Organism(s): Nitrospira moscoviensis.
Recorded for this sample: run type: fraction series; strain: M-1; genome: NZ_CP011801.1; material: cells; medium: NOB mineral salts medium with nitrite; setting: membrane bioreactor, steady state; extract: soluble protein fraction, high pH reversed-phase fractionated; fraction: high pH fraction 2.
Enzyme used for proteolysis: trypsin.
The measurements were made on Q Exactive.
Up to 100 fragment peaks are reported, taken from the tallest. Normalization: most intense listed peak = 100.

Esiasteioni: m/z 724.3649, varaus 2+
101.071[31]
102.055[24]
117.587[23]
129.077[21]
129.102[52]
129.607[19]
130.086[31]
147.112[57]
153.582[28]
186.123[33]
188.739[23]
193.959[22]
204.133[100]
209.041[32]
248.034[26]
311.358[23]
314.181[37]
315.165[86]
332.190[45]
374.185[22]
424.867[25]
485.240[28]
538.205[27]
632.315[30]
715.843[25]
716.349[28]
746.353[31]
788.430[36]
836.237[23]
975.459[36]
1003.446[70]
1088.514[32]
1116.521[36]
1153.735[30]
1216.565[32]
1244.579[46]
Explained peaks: 147.112: y1, 204.133: y2, 332.190: y3, 485.240: b4, 632.315: b5, 746.353: b6, 1003.446: b8, 1116.521: b9, 1244.579: b10, 129.102: y1-H2O, 130.086: y1-NH3, 186.123: y2-H2O, 314.181: y3-H2O, 315.165: y3-NH3, 975.459: a8, 715.843: parent-NH3²⁺, 101.071: imm Q, 102.055: imm E, 716.349: parent-NH3²⁺ M+1
Best hit: RAQEFNQELQGK (confidence 99%)
Chemical formula: C61H98N20O21
Calculated monoisotopic mass: 1446.7215 Da
Precursor mass error: -4.3 ppm
Intensity explained: 65%
Bond coverage: 7 of 11
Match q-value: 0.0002
Protein: Putative Periplasmic chaperone Skp (NITMOv2_1689, A0A0K2GB62)
Position in protein: 109-120
Precursor neutral mass: 1446.715 Da
Order not fixed by the main ion series: R1-E4, Q7-E8